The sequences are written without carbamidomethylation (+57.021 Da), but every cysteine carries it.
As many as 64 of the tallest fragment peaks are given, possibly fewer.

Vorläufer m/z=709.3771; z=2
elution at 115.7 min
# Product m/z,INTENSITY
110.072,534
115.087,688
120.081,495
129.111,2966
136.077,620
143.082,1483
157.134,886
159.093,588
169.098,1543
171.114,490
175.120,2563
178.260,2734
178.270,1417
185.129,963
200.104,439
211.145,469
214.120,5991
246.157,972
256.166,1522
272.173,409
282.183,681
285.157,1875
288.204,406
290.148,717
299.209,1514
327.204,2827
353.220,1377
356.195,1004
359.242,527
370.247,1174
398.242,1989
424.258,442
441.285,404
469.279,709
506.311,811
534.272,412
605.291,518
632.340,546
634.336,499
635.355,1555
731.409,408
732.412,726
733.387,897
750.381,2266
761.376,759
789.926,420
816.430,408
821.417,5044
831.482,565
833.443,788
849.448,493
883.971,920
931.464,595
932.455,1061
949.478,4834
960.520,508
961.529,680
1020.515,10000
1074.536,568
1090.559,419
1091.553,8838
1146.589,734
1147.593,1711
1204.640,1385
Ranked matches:
#1 AAALAAQADEFIAR: almost certain
Modifications: none
Elemental formula: C62H100N18O20
Calculated mass: 1416.7361 Da
Bond coverage: 12 of 13
Source protein: Probable multidrug ABC transporter, ATP-binding protein (RHE_CH03507, Q2K4H3)
Measured neutral mass: 1416.740 Da
Annotation: y1 at 175.120, y2 at 246.157, y3 at 359.242, y4 at 506.311, y5 at 635.355, y6 at 750.381, y7 at 821.417, y8 at 949.478, y9 at 1020.515, y10 at 1091.553, y11 at 1204.640, b2 at 143.082, b3 at 214.120, b4 at 327.204, b5 at 398.242, b6 at 469.279, y8-H2O at 931.464, y8-NH3 at 932.455, y10-NH3 at 1074.536, a2 at 115.087, a4 at 299.209, a5 at 370.247, a6 at 441.285, int. AL-CO at 157.134, int. AL at 185.129, int. AQ at 200.104, int. AAL at 256.166, Imm-F at 120.081

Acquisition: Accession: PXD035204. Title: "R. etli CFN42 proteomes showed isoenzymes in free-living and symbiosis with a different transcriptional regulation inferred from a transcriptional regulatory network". The material is from Rhizobium etli CFN 42. Recorded for this sample: strain: CFN42; material: bacteroids from root nodules; setting: symbiosis with Phaseolus vulgaris; time: 18 days post-inoculation. The digest was prepared with trypsin. Fragmentation: HCD; instrument: LTQ.